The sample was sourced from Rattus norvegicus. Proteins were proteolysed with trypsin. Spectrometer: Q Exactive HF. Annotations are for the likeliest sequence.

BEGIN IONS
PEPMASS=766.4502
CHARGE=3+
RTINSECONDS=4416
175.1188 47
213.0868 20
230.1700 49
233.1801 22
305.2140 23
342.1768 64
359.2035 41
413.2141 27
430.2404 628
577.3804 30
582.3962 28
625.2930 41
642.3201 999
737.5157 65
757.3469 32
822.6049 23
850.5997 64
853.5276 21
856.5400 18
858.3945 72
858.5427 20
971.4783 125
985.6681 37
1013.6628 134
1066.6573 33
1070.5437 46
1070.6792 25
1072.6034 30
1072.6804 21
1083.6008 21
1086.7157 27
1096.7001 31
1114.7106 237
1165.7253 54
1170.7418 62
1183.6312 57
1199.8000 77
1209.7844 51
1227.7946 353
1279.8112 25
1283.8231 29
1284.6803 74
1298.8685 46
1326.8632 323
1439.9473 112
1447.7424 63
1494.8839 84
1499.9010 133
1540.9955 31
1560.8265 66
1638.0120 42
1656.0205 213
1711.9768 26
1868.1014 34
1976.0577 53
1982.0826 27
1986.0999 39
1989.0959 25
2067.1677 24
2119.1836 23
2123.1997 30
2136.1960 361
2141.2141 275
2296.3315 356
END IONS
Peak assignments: y1 175.1188, int(DP) 213.0868, intact tag 305.2140, y3-NH3 342.1768, y3 359.2035, y4-NH3 413.2141, y4 430.2404, y6-NH3 625.2930, y6 642.3201, b1 737.5157, y7 757.3469, a2 822.6049, b2 850.5997, y8 858.3945, y9 971.4783, a3 985.6681, b3 1013.6628, y10 1070.5437, a4 1086.7157, b4-H2O 1096.7001, b4 1114.7106, y11 1183.6312, a5 1199.8000, b5-H2O 1209.7844, b5 1227.7946, y12 1284.6803, a6 1298.8685, b6 1326.8632, b7 1439.9473, y13 1447.7424, b8 1540.9955, y14 1560.8265, b9-H2O 1638.0120, b9 1656.0205, b11 1868.1014
Putative peptide: [TMTpro]-K[TMTpro]LYTLVLTDPDAPSR (99%)
Molecular formula: C92[13C]14H175N21[15N]4O30
Calculated mass: 2296.3288 Da
Precursor mass error: -0.0 ppm
Bond coverage: 12 of 14
From protein: Phosphatidylethanolamine-binding protein 1 (Pebp1, P31044)
Precursor neutral mass: 2296.329 Da